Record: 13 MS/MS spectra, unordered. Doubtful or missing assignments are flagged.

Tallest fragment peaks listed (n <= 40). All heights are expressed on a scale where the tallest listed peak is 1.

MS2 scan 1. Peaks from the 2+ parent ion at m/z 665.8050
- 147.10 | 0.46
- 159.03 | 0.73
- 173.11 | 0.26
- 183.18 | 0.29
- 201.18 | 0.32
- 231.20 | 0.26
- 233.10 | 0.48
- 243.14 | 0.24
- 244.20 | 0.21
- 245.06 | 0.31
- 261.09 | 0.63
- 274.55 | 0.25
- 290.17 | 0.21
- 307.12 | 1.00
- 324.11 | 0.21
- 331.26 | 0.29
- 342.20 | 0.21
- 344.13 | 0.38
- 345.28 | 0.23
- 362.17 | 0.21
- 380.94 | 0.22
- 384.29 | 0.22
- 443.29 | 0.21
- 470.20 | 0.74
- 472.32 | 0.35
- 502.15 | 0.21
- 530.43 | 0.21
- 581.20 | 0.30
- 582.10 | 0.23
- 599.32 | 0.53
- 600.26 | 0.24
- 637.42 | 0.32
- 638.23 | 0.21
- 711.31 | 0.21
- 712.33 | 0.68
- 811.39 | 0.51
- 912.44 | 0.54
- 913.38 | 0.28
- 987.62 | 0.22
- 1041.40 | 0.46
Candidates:
- SAMETVLQ(deam)YC(cam)K | 99%
Peak labels:
m/z 147.10: y1
m/z 159.03: b2
m/z 290.17: b3
m/z 307.12: y2
m/z 470.20: y3
m/z 502.15: b5-H2O
m/z 581.20: y4-H2O
m/z 599.32: y4
m/z 600.26: y4 isotope
m/z 712.33: y5
m/z 811.39: y6
m/z 912.44: y7
m/z 913.38: y7 isotope
m/z 1041.40: y8

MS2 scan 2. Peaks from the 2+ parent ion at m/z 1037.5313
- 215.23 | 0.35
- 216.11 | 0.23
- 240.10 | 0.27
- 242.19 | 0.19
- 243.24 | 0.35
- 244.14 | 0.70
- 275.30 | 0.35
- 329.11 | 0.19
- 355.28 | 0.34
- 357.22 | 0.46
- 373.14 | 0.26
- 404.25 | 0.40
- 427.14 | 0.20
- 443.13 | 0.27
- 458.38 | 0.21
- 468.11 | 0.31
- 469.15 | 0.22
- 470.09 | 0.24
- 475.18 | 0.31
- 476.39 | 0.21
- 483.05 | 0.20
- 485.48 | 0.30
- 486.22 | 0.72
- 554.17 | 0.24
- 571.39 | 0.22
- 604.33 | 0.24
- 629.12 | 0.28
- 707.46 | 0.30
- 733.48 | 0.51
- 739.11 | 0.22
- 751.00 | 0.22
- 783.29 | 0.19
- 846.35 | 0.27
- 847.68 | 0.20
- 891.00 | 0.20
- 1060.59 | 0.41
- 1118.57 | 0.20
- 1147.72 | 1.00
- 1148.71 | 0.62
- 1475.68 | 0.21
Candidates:
- LQ(deam)NELDNVSTLLEEAEKK | 60%
- LQN(deam)ELDNVSTLLEEAEKK | 35%
The site of the modification is ambiguous.
Peak labels, taking the likeliest candidate:
m/z 215.23: a2
m/z 243.24: b2
m/z 275.30: y2
m/z 329.11: a3
m/z 357.22: b3
m/z 404.25: y3
m/z 458.38: y4-NH3 or a4
m/z 468.11: b4-H2O
m/z 475.18: y4
m/z 486.22: b4
m/z 571.39: a5
m/z 604.33: y5
m/z 733.48: y6
m/z 846.35: y7
m/z 1060.59: y9
m/z 1147.72: y10
m/z 1148.71: y10 isotope
m/z 1475.68: y13

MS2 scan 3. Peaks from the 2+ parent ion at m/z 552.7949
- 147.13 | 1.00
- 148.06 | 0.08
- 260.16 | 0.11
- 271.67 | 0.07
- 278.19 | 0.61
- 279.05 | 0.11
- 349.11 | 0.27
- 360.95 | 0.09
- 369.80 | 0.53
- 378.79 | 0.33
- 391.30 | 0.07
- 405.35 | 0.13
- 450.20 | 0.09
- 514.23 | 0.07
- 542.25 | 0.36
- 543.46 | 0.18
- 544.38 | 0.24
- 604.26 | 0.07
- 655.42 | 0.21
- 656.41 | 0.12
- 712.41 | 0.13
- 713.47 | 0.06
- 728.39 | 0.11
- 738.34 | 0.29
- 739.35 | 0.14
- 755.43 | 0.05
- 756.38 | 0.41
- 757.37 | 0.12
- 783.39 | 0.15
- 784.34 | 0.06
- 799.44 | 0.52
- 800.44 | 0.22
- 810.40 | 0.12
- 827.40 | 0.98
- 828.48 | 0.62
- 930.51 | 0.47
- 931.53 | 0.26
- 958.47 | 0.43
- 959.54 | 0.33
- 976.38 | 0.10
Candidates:
- RQQQ(deam)LTAMK | 55%
- RQQ(deam)QLTAMK | 25%
- RQ(deam)QQLTAMK | 15%
The site of the modification is ambiguous.
Peak labels, taking the likeliest candidate:
m/z 147.13: y1
m/z 260.16: y2-H2O
m/z 271.67: b4++
m/z 278.19: y2
m/z 349.11: y3
m/z 378.79: b6++
m/z 450.20: y4
m/z 514.23: a4
m/z 542.25: b4
m/z 655.42: b5
m/z 656.41: b5 isotope
m/z 728.39: a6
m/z 738.34: b6-H2O
m/z 756.38: b6
m/z 757.37: b6 isotope
m/z 810.40: b7-NH3
m/z 827.40: b7
m/z 828.48: b7 isotope
m/z 958.47: b8
m/z 959.54: b8 isotope

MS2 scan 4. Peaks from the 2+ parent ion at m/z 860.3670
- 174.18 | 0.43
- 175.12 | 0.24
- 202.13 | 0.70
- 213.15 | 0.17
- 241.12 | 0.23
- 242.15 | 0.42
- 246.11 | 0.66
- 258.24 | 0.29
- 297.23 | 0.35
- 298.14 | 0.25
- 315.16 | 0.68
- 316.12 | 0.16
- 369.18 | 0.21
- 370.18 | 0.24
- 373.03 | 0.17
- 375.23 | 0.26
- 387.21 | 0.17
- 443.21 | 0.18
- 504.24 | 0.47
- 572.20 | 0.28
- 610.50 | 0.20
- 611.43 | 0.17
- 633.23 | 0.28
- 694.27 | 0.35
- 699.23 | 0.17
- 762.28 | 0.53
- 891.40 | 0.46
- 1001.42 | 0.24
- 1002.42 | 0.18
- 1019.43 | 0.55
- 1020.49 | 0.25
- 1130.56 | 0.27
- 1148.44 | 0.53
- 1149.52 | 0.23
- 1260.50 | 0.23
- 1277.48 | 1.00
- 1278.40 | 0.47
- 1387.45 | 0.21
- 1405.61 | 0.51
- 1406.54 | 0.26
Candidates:
- NSLQEQ(deam)QEEEEEAR | 90%
- NSLQEQQ(deam)EEEEEAR | 10%
The site of the modification is ambiguous.
Peak labels, taking the likeliest candidate:
m/z 174.18: a2
m/z 175.12: y1
m/z 202.13: b2
m/z 246.11: y2
m/z 297.23: b3-H2O
m/z 315.16: b3
m/z 375.23: y3
m/z 443.21: b4
m/z 504.24: y4
m/z 572.20: b5
m/z 633.23: y5
m/z 762.28: y6
m/z 891.40: y7
m/z 1001.42: y8-H2O
m/z 1019.43: y8
m/z 1020.49: y8 isotope
m/z 1148.44: y9
m/z 1149.52: y9 isotope
m/z 1260.50: y10-NH3
m/z 1277.48: y10
m/z 1278.40: y10 isotope
m/z 1405.61: y11
m/z 1406.54: y11 isotope

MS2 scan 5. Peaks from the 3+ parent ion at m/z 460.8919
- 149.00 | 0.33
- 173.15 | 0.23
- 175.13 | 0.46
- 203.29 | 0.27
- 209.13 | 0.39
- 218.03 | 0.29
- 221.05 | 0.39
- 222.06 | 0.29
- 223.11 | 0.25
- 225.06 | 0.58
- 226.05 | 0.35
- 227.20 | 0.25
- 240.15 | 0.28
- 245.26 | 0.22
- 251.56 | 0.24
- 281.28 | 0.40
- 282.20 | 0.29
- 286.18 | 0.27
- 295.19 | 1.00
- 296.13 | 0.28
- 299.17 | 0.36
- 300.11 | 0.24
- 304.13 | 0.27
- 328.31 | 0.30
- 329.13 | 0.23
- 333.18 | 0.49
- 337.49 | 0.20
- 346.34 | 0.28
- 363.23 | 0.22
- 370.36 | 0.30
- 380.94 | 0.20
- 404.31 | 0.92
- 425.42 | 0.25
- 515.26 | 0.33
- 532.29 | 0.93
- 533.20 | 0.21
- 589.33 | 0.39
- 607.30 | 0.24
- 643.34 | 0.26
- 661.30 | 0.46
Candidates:
- HAHSSSLQ(deam)QAASR | 90%
- HAHSSSLQQ(deam)AASR | 10%
The site of the modification is ambiguous.
Peak labels, taking the likeliest candidate:
m/z 175.13: y1
m/z 209.13: b2
m/z 304.13: b6++
m/z 333.18: y3
m/z 404.31: y4
m/z 425.42: b8++
m/z 532.29: y5
m/z 533.20: y5 isotope
m/z 607.30: b6
m/z 643.34: y6-H2O
m/z 661.30: y6

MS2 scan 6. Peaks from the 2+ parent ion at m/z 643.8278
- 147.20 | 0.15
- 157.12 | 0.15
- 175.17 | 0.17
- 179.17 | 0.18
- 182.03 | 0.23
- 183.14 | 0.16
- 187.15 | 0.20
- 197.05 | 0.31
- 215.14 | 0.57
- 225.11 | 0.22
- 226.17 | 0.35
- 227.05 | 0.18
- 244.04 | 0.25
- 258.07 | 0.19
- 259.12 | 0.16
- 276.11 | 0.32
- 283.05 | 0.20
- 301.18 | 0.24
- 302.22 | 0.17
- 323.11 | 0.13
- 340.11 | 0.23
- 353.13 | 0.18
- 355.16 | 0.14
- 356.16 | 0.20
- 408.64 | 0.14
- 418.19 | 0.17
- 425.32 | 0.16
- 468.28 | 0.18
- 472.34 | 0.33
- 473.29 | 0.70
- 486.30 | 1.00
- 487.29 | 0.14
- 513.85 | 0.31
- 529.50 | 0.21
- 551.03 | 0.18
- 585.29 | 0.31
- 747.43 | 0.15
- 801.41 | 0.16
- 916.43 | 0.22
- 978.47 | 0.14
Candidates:
- EIQDSQ(deam)VPLEK | 95%
Peak labels:
m/z 147.20: y1
m/z 215.14: a2
m/z 225.11: b2-H2O
m/z 258.07: y2-H2O
m/z 276.11: y2
m/z 353.13: b3-H2O
m/z 468.28: y4-H2O or b4-H2O
m/z 486.30: y4
m/z 487.29: y4 isotope
m/z 513.85: y9-H2O++
m/z 585.29: y5
m/z 801.41: y7
m/z 916.43: y8

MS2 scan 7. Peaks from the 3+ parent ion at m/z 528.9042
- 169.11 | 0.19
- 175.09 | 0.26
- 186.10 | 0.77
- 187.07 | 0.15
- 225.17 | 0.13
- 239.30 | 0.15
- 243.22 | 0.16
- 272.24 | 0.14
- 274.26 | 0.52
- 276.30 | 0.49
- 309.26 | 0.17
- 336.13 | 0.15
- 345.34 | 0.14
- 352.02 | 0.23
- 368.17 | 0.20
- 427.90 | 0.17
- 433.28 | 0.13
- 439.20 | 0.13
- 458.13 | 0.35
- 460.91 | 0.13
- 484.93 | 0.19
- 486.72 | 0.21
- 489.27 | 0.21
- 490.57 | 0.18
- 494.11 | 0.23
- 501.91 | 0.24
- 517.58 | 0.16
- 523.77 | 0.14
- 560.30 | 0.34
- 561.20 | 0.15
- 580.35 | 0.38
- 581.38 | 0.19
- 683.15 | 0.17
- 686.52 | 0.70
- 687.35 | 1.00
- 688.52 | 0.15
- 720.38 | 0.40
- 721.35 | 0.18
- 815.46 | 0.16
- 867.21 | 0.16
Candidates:
- NVHDN(deam)HFC(cam)AVNTR | 60%
- N(deam)VHDNHFC(cam)AVNTR | 20%
- NVHDNHFC(cam)AVN(deam)TR | 10%
The site of the modification is ambiguous.
Peak labels, taking the likeliest candidate:
m/z 175.09: y1
m/z 186.10: a2
m/z 276.30: y2
m/z 433.28: b7++
m/z 458.13: y11+++
m/z 489.27: y4
m/z 560.30: y5
m/z 561.20: y5 isotope
m/z 686.52: y11++
m/z 720.38: y6
m/z 721.35: y6 isotope

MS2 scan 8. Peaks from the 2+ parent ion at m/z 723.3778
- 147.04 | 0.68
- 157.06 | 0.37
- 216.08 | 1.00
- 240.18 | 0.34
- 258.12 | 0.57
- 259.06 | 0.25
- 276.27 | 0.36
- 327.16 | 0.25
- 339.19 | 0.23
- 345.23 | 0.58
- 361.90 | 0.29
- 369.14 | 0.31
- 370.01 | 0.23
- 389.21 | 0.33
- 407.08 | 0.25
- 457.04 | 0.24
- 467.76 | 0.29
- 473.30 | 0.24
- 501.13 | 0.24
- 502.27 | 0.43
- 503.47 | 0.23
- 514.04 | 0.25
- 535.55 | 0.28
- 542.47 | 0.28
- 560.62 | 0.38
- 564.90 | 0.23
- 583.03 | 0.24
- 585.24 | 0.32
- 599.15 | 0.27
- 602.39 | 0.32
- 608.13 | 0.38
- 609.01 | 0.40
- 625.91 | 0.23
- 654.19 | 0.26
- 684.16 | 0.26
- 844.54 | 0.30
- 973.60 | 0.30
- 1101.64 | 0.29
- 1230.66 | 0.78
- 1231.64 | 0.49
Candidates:
- SKEQEVNELLQ(deam)K | 99%
Peak labels:
m/z 147.04: y1
m/z 216.08: b2
m/z 258.12: y2-H2O
m/z 276.27: y2
m/z 327.16: b3-H2O
m/z 345.23: b3
m/z 389.21: y3
m/z 473.30: b4
m/z 502.27: y4
m/z 542.47: y9-H2O++
m/z 585.24: b5-NH3
m/z 602.39: b5
m/z 844.54: y7
m/z 973.60: y8
m/z 1101.64: y9
m/z 1230.66: y10
m/z 1231.64: y10 isotope

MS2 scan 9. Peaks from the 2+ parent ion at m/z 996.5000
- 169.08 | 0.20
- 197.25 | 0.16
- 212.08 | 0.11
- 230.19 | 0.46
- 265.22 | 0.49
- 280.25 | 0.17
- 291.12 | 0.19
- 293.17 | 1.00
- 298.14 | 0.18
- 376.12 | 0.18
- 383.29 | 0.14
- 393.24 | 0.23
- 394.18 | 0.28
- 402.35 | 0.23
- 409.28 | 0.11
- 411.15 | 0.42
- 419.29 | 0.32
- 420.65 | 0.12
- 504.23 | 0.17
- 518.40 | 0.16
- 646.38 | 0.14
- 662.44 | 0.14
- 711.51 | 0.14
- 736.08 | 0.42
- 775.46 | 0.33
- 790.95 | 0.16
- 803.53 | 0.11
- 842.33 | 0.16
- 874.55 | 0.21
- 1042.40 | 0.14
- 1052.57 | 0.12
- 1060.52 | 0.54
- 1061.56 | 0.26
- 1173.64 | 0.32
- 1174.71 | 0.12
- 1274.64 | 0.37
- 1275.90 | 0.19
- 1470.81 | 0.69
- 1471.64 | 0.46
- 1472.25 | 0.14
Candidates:
- YQ(deam)TQPVTLGEVEQVQSGK | 98%
Peak labels:
m/z 265.22: a2
m/z 291.12: y3
m/z 293.17: b2
m/z 376.12: b3-H2O
m/z 394.18: b3
m/z 419.29: y4
m/z 504.23: b4-H2O
m/z 518.40: y5
m/z 646.38: y6
m/z 736.08: y14++
m/z 775.46: y7
m/z 790.95: y15-H2O++
m/z 874.55: y8
m/z 1060.52: y10
m/z 1061.56: y10 isotope
m/z 1173.64: y11
m/z 1174.71: y11 isotope
m/z 1274.64: y12
m/z 1470.81: y14
m/z 1471.64: y14 isotope

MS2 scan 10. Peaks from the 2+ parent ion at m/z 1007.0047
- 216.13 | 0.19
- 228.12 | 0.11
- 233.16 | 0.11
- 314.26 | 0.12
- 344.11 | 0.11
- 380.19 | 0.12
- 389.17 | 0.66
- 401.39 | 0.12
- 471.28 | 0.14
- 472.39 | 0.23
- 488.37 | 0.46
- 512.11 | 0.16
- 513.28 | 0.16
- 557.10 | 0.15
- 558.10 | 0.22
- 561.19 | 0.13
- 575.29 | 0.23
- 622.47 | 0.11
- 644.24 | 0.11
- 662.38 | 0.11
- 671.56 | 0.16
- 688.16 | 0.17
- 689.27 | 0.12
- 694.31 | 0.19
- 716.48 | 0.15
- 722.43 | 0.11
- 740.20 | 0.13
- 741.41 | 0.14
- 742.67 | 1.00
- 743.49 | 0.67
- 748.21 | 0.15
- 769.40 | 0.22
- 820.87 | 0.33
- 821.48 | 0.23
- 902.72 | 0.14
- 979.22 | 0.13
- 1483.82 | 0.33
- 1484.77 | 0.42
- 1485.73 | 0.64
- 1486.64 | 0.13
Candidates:
- NTNAGAPPGTAYQ(deam)SPLPLSR | 70%
- NTN(deam)AGAPPGTAYQSPLPLSR | 10%
The site of the modification is ambiguous.
Peak labels, taking the likeliest candidate:
m/z 216.13: b2
m/z 401.39: b4
m/z 472.39: y4
m/z 512.11: b6-NH3
m/z 694.31: y13++
m/z 742.67: y14++
m/z 769.40: y7
m/z 1484.77: y14

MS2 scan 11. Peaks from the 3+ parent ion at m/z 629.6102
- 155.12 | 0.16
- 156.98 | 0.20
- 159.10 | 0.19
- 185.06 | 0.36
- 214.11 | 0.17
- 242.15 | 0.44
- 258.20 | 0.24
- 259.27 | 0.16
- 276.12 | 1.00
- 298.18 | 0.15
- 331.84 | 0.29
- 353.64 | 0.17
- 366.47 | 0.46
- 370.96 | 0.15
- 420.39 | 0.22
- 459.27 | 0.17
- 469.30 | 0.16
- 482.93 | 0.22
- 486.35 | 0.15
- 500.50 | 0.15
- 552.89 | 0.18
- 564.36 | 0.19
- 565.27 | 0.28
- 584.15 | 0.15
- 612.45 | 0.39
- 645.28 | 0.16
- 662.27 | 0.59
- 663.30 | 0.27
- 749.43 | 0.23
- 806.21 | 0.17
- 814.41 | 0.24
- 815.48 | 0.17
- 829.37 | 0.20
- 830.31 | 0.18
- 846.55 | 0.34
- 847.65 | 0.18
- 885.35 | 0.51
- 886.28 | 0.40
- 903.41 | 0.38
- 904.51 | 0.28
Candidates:
- AEHMETN(deam)AVGPSPSSDTR | 95%
Peak labels:
m/z 258.20: y2-H2O
m/z 276.12: y2
m/z 331.84: y6++
m/z 469.30: b4
m/z 565.27: y5
m/z 645.28: y13++ or y6-NH3
m/z 662.27: y6
m/z 663.30: y6 isotope
m/z 749.43: y7
m/z 806.21: b16++
m/z 814.41: b7
m/z 829.37: y8-NH3
m/z 846.55: y8
m/z 847.65: y8 isotope
m/z 885.35: b8
m/z 903.41: y9
m/z 904.51: y9 isotope

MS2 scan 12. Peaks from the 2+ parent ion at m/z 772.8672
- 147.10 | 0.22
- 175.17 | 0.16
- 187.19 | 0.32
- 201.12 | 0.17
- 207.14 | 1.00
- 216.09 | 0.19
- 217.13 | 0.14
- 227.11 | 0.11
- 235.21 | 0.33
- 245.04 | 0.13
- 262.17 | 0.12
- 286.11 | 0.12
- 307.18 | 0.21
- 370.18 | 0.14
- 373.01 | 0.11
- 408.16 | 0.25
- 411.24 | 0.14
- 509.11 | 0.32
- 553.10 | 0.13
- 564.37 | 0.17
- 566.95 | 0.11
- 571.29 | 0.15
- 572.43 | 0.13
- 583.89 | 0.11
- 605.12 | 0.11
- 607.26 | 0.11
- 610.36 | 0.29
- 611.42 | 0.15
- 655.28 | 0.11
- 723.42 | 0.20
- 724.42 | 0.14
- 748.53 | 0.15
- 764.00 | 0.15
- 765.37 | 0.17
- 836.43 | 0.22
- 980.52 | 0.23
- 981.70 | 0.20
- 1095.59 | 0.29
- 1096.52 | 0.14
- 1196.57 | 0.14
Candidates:
- SFNTDGSLLTTTC(cam)K | 99%
Peak labels:
m/z 147.10: y1
m/z 207.14: a2
m/z 235.21: b2
m/z 307.18: y2
m/z 408.16: y3
m/z 509.11: y4
m/z 610.36: y5
m/z 611.42: y5 isotope
m/z 723.42: y6
m/z 764.00: prec-H2O++
m/z 836.43: y7
m/z 980.52: y9
m/z 1095.59: y10
m/z 1096.52: y10 isotope
m/z 1196.57: y11

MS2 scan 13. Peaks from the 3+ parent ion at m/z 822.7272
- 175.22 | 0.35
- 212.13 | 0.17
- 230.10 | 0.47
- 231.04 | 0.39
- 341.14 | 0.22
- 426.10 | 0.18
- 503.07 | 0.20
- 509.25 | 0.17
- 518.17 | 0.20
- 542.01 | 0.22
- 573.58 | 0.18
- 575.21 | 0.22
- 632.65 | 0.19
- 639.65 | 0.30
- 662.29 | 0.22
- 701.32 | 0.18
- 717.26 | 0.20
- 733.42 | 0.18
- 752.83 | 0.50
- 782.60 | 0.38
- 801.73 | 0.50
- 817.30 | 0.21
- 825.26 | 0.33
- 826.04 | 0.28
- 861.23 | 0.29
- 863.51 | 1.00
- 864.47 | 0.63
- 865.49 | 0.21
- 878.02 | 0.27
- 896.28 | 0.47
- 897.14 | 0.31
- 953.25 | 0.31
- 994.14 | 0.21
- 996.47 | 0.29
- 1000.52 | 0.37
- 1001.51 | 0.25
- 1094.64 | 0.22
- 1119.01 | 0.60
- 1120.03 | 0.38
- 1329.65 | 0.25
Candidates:
- TQSSASLAASYAAQQHPQ(deam)AAASYR | 25%
- TQSSASLAASYAAQ(deam)QHPQAAASYR | 15%
- TQSSASLAASYAAQQ(deam)HPQAAASYR | 10%
The site of the modification is ambiguous.
Peak labels, taking the likeliest candidate:
m/z 175.22: y1
m/z 212.13: b2-H2O
m/z 230.10: b2
m/z 733.42: b15++
m/z 801.73: b16++
m/z 825.26: y15++
m/z 861.23: y16++
m/z 896.28: y17++
m/z 953.25: y18++
m/z 996.47: y19++
m/z 1119.01: y22++

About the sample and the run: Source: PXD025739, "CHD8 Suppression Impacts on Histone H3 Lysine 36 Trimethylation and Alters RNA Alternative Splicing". The sample material stems from Homo sapiens. The sample: strain: iPSC-derived neural progenitor line GM8330-8; material: nuclear fraction; treatment: CHD8 immunoprecipitation (antibody NB100-60418, C-terminal); extract: co-immunoprecipitate, in-gel trypsin digest. Enzyme used for proteolysis: trypsin. Spectra were recorded on Orbitrap Fusion using HCD fragmentation. Fragment m/z values are accurate only to about 0.5.